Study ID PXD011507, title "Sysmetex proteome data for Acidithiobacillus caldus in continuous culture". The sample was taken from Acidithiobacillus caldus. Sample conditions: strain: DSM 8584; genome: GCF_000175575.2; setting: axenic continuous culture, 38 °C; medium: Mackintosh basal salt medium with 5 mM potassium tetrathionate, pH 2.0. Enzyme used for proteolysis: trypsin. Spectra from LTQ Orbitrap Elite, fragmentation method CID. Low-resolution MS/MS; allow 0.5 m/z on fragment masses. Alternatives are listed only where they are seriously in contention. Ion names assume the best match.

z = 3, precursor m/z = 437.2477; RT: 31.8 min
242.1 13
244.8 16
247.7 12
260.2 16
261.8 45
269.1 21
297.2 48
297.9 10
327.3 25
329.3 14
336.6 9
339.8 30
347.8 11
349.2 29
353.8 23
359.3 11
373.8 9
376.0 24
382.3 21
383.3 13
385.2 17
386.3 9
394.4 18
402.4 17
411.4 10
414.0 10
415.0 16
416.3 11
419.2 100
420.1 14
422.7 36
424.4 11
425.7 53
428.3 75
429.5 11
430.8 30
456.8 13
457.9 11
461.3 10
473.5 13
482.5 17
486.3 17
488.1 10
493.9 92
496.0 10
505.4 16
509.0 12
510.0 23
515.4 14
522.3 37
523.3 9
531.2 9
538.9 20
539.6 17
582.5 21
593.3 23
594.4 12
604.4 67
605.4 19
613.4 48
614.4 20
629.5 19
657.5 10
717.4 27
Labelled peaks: [(604.4, "y6"), (717.4, "y7"), (359.3, "y7²⁺"), (385.2, "b3"), (522.3, "b4"), (261.8, "b4²⁺"), (593.3, "b5"), (297.2, "b5²⁺"), (353.8, "b6²⁺"), (382.3, "b7²⁺"), (482.5, "b9²⁺"), (582.5, "b11²⁺"), (523.3, "b4 isotope"), (594.4, "b5 isotope"), (605.4, "y6 isotope")]
Best hit: RVEHAIGLSAEK
Certainty: confident
Molecular formula: C56H96N18O18; Monoisotopic mass: 1308.7150 Da; Precursor error: +4.8 ppm; Backbone bonds with an ion: 7 of 11; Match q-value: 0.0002; From protein: Peroxiredoxin (BAE27_14715, A0A1E7YJ65); Protein's organism: Acidithiobacillus caldus; Measured neutral mass: 1308.721 Da